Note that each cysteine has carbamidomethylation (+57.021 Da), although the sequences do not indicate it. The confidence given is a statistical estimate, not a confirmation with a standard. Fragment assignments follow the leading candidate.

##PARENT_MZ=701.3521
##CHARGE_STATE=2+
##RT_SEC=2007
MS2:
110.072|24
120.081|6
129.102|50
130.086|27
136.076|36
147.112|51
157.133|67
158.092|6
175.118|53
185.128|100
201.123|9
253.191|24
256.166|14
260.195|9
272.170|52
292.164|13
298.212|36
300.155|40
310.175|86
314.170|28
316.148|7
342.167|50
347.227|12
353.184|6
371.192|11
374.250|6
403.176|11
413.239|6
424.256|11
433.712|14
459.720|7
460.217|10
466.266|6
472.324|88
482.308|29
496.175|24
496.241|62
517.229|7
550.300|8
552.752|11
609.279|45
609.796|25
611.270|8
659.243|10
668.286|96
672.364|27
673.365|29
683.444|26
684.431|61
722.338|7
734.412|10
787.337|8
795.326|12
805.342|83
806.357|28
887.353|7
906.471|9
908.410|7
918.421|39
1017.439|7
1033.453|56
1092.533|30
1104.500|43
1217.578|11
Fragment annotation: 147.112 y1 +K | 310.175 y2 +Y | 496.241 y4 +GE | 611.270 y5 +D | 668.286 y6 +G | 805.342 y7 +H | 403.176 y7++ | 918.421 y8 +L | 459.720 y8++ | 1033.453 y9 +D | 517.229 y9++ | 1104.500 y10 +A | 552.752 y10++ | 1217.578 y11 +L | 185.128 b2 +LA | 298.212 b3 +L | 734.412 b7 | 906.471 b9 +GD | 1092.533 b11 +GE | 129.102 y1-H2O | 130.086 y1-NH3 | 292.164 y2-H2O | 787.337 y7-H2O | 466.266 b5-H2O | 157.133 a2 | 256.166 ALA internal | 300.155 LAD internal | 371.192 ALAD internal | 413.239 LADL internal | 110.072 imm H | 136.076 imm Y
Putative peptide: LALADLHGDGEYK
Assignment confidence: 0.99
Mods: none
Elemental formula: C62H96N16O21
Calculated mass: 1400.6936 Da
Mass error: -2.8 ppm
Explained intensity: 59%
Backbone bonds with an ion: 10 of 12
Protein: BBSome complex member BBS1 (BBS1, Q8NFJ9)
Protein positions: 41-53
Protein's organism: Homo sapiens
Order not shown by the fragments: L1-A2, G10-E11

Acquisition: The sample was taken from Homo sapiens. Ion dissociation was performed by HCD.